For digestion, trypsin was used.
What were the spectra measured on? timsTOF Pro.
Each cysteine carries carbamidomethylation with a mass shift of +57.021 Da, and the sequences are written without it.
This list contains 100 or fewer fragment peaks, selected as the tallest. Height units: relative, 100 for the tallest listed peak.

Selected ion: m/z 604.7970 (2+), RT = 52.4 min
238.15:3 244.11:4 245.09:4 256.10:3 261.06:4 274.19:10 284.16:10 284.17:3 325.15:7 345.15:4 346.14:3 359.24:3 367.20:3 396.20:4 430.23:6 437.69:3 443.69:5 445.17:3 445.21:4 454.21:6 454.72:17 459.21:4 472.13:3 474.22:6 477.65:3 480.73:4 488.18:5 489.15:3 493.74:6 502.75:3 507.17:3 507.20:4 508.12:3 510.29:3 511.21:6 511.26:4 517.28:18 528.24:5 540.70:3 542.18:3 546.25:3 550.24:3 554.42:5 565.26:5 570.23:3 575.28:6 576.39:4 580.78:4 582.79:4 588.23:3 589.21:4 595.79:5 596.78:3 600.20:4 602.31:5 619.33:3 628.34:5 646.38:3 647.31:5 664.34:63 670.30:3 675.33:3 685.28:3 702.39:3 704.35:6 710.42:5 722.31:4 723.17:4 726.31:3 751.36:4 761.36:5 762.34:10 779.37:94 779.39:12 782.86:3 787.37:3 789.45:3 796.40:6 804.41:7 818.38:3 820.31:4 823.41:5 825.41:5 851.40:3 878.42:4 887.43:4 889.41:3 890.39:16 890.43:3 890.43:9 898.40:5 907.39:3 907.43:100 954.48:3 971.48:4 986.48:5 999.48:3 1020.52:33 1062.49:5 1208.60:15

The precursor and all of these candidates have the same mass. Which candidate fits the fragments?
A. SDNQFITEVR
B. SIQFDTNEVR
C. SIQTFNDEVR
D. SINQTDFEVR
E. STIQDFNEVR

Answer: E
Matched b and y ions: 2 for A, 2 for B, 3 for C, 1 for D and 8 for E.

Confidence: 0.99
Fragment assignments:
m/z 907.43: y7
m/z 779.37: y6
m/z 664.34: y5
m/z 1020.52: y8
m/z 517.28: y4
m/z 890.39: y7-NH3
m/z 1208.60: precursor
m/z 762.34: y6-NH3
m/z 284.16: b3-H2O
m/z 274.19: y2
m/z 454.21: y7 2+
m/z 430.23: b4
m/z 647.31: y5-NH3
m/z 528.24: b5-NH3
m/z 595.79: precursor-H2O 2+
m/z 761.36: y6-H2O
m/z 445.21: y7-H2O 2+
m/z 889.41: y7-H2O